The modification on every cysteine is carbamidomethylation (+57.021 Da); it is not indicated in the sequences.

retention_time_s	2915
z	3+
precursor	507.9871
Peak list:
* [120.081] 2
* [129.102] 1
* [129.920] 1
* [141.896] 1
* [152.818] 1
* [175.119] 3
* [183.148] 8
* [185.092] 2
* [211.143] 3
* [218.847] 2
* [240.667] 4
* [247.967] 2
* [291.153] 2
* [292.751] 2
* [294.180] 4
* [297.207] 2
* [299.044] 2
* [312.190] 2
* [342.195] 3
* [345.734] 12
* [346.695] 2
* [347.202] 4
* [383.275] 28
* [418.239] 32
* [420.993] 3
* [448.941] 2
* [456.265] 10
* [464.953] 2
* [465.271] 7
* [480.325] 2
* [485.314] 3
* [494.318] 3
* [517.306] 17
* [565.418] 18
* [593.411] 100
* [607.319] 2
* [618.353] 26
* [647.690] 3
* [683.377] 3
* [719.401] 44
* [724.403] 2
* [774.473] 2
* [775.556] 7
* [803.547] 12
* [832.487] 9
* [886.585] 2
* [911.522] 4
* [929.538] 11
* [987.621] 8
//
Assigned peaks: 175.119 (y1 +R), 347.202 (y3 +TA), 418.239 (y4 +A), 517.306 (y5 +V), 618.353 (y6 +T), 719.401 (y7 +T), 832.487 (y8 +L), 929.538 (y9 +P), 465.271 (y9 2+), 383.275 (b3 +RLL), 480.325 (b4 +P), 240.667 (b4 2+), 593.411 (b5 +L), 297.207 (b5 2+), 345.734 (b6 2+ +P), 803.547 (b7 +L), 911.522 (y9-H2O), 456.265 (y9-H2O 2+), 886.585 (b8-H2O), 987.621 (b9-H2O), 494.318 (b9-H2O 2+), 565.418 (a5), 775.556 (a7), 183.148 (internal LP-CO), 211.143 (internal LP), 294.180 (internal PLT-H2O), 312.190 (internal PLT)
Leading candidate: RLLPLPLTTVATAR [confident]
PTMs: none
Mass error: -0.5 ppm
Matched intensity: 89%
Cleavages seen: 10 of 13
Order not fixed by the main ion series: R1-L3, T12-A13

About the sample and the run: Source organism: Homo sapiens. Protease: trypsin. Which fragmentation method? HCD.